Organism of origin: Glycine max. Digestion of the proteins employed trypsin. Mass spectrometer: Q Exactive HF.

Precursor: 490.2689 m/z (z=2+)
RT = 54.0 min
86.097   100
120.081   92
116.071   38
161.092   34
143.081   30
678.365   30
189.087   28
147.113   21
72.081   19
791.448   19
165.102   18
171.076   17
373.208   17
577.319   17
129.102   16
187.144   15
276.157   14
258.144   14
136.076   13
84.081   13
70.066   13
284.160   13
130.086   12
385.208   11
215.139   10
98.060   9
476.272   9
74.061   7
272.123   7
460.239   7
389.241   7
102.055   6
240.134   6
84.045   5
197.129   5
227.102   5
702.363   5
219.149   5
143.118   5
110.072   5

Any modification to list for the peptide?
No modification to report.

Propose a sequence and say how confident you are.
{"STLTTSIEK": "near certain, 99%"}

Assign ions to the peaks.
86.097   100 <imm L/I>
120.081   92 <n/a>
116.071   38 <n/a>
161.092   34 <a2>
143.081   30 <n/a>
678.365   30 <y6>
189.087   28 <b2>
147.113   21 <y1>
72.081   19 <n/a>
791.448   19 <y7>
165.102   18 <n/a>
171.076   17 <b2-H2O>
373.208   17 <n/a>
577.319   17 <y5>
129.102   16 <y1-H2O>
187.144   15 <internal TL-CO>
276.157   14 <y2>
258.144   14 <y2-H2O>
136.076   13 <n/a>
84.081   13 <imm K-NH3>
70.066   13 <n/a>
284.160   13 <b3-H2O>
130.086   12 <y1-NH3>
385.208   11 <b4-H2O>
215.139   10 <internal TL>
98.060   9 <n/a>
476.272   9 <y4>
74.061   7 <imm T>
272.123   7 <n/a>
460.239   7 <n/a>
389.241   7 <y3>
102.055   6 <imm E>
240.134   6 <n/a>
84.045   5 <imm E-H2O>
197.129   5 <internal TL-H2O>
227.102   5 <n/a>
702.363   5 <n/a>
219.149   5 <n/a>
143.118   5 <n/a>
110.072   5 <n/a>

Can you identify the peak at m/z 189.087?
Ion: b2. m/z: 189.087. Corresponds to the first 2 residues (ST), charge 1+.

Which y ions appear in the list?
y1, y2, y3, y4, y5, y6 and y7.